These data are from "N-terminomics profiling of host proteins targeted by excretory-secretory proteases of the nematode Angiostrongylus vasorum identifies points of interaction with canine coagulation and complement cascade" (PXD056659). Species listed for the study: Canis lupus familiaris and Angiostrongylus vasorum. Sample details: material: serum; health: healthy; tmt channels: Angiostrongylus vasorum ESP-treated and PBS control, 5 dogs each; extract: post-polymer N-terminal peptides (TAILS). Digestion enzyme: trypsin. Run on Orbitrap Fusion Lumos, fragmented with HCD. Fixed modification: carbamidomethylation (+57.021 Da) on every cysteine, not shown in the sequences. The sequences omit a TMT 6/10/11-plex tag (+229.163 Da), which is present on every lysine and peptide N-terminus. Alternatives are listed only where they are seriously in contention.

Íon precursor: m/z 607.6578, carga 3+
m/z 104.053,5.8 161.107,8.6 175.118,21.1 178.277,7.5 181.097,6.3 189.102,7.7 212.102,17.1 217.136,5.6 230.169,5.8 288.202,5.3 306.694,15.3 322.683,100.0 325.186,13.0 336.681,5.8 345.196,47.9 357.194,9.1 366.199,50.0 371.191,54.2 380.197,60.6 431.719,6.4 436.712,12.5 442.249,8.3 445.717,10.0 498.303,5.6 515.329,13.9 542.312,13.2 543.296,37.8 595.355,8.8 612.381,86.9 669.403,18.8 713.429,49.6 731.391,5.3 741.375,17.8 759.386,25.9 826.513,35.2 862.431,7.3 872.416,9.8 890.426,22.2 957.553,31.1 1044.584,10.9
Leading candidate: GDPMFSMITPNILR
Match confidence: secure
Chemical formula: C78[13C]4H134N19[15N]O22S2; Precursor mass error: -0.6 ppm; Matched intensity: 35%; Cleavages seen: 8 of 13; Protein match: Complement C3 (C3, A0A8C0NYP3); Protein positions: 72-85; Cleavage: one end was not made by the enzyme
Annotated peaks:
ion	m/z
y1	175.118
y2	288.202
y4	515.329
y5	612.381
y5++	306.694
y6	713.429
y7	826.513
y8	957.553
y9	1044.584
y4-NH3	498.303
y5-NH3	595.355
internal PNI	325.186
immonium M	104.053
cleaved tag	230.169